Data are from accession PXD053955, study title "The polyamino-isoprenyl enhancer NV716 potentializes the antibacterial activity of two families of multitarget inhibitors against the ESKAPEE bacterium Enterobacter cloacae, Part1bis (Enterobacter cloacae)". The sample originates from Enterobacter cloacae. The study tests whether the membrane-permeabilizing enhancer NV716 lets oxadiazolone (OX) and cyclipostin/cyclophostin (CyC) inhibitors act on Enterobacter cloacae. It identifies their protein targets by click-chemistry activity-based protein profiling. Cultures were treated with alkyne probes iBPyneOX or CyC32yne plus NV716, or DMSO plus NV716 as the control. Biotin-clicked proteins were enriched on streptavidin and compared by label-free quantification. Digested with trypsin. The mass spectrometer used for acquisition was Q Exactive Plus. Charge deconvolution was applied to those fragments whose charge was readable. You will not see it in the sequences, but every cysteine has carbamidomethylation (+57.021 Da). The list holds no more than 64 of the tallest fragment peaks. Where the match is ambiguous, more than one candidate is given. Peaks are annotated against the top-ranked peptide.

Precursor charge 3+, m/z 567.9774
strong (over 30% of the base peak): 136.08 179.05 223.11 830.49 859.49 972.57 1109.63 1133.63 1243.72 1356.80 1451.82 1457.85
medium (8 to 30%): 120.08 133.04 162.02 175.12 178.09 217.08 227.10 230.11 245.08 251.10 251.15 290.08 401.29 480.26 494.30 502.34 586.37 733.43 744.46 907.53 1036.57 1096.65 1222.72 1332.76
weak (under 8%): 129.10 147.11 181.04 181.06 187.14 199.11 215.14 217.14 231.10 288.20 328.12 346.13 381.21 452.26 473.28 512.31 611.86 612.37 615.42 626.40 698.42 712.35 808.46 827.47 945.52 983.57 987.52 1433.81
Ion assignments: 223.11 (a2), 1109.63 (y9), 1451.82 (y12), 972.57 (y8), 859.49 (y7), 136.08 (imm Y), 175.12 (y1), 217.08 (DE-CO internal), 502.34 (y4), 230.11 (TQ internal), 245.08 (DE internal), 744.46 (y6), 1222.72 (y10), 251.15 (LH internal), 1332.76 (y11-H2O), 251.10 (b2), 401.29 (y3), 615.42 (y5), 611.86 (y10++), 187.14 (LT-CO internal), 288.20 (y2), 215.14 (LT internal), 712.35 (b6-H2O), 1433.81 (y12-H2O)
Rank 1: SYTQLHLDELTLLR (very high)
Modified residues: none; Formula: C76H124N20O24; Theoretical neutral mass: 1700.9097 Da; Backbone bonds with an ion: 11 of 13; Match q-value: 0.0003; Order not shown by the fragments: S1-Y2, T3-Q4